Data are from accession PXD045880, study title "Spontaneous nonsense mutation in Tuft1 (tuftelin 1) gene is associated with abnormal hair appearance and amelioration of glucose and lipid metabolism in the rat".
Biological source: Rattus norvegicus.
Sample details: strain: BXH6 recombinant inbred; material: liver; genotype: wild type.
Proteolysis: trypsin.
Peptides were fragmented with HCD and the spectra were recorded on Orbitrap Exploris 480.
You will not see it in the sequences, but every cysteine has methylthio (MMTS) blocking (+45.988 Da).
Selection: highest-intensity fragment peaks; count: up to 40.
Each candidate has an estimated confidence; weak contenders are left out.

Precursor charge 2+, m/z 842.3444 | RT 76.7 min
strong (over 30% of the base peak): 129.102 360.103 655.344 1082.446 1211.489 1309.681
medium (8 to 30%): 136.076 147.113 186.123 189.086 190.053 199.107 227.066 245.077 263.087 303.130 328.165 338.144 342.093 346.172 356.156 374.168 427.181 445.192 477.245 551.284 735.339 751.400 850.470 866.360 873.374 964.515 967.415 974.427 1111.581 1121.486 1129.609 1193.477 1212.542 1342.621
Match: EDDIEDTMEESGWK [0.99]
Chemical formula: C69H102N16O31S
Protein's organism: Rattus norvegicus
Fragment ions:
- y10, 1211.489
- y9, 1082.446
- y1-H2O, 129.102
- b3, 360.103
- b3-H2O, 342.093
- y8, 967.415
- y1, 147.113
- y10-H2O, 1193.477
- y4, 477.245
- b2-H2O, 227.066
- b2, 245.077
Likely also present: STGGAPTFNVTVTMTAK (2+, m/z 841.93): b2 189.086, b4 303.130, b5 374.168, y5 551.284, y7 751.400, y8 850.470, y9 964.515, y10 1111.581, y12 1309.681